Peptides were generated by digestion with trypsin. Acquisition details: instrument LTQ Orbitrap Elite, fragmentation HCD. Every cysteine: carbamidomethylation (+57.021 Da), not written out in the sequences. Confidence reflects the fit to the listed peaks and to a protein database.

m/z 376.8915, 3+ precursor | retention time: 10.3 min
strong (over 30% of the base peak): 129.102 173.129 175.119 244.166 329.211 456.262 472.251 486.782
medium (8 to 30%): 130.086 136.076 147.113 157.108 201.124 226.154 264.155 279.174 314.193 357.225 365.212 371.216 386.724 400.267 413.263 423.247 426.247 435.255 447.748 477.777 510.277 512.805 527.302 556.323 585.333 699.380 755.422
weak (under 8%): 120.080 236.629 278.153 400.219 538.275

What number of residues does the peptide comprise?
A total of 9 residues.

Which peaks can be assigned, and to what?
{"y1+ +R": 175.119, "y5++": 329.211, "y6++ +D": 386.724, "b2+ +SL": 201.124, "b3+ +R": 357.225, "b4+ +D": 472.251, "b4++": 236.629, "b5+ +L": 585.333, "b6+ +N": 699.380, "b8++ +VR": 477.777, "y1-H2O+": 157.108, "y2-NH3+": 314.193, "y3-NH3+": 413.263, "y4-NH3+": 527.302, "y4-NH3++": 264.155, "y6-NH3+": 755.422, "y7-NH3++": 456.262, "y8-NH3++": 512.805, "a2+": 173.129, "parent-NH3+++": 371.216}

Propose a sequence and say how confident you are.
SLRDLNVRR
Match probability: 99%
Lower-ranked matches: none

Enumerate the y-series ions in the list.
y1, y5 and y6.

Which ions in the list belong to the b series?
b2, b3, b4, b5, b6 and b8.

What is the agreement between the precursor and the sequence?
With a calculated m/z of 376.8914, the error comes to +0.3 ppm.

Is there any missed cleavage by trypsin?
The count is 2, after R3 and R8.